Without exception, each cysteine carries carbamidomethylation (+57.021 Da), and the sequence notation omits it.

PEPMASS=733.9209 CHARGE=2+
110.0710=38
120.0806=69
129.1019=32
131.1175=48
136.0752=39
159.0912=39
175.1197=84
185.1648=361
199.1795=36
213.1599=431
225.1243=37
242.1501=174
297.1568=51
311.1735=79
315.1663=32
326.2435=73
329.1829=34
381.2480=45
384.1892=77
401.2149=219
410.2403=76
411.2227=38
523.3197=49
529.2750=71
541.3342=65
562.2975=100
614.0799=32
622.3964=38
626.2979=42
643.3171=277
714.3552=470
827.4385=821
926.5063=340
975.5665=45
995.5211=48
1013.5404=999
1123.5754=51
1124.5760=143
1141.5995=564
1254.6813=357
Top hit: VIIQSVLANQPER (near certain)
Precursor error: +1.3 ppm | Share of listed intensity explained: 90% | Protein match: MaoC family domain-containing protein (TGME49_229140, A0A125YVZ4) | Position in protein: 243-255 | Neutral mass: 1465.827 Da
Assigned peaks: 175.1197 [y1+] | 185.1648 [a2+] | 213.1599 [b2+] | 242.1501 [int(IQ)] | 297.1568 [int(QSV-H2O)] | 311.1735 [int(IQS-H2O)] | 315.1663 [int(QSV)] | 326.2435 [b3+] | 329.1829 [int(IQS)] | 384.1892 [y3-NH3+] | 401.2149 [y3+] | 523.3197 [b5-H2O+] | 529.2750 [y4+] | 541.3342 [b5+] | 562.2975 [y10-H2O++] | 622.3964 [b6-H2O+] | 643.3171 [y5+] | 714.3552 [y6+] | 827.4385 [y7+] | 926.5063 [y8+] | 995.5211 [y9-H2O+] | 1013.5404 [y9+] | 1124.5760 [y10-NH3+] | 1141.5995 [y10+] | 1254.6813 [y11+]

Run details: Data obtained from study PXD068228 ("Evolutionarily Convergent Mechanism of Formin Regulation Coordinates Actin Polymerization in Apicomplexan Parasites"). The origin of the sample is Toxoplasma gondii ME49. Experimental condition: strain: ME49; extract: in-gel tryptic digest. Proteolysis: trypsin. Instrument: Orbitrap Eclipse.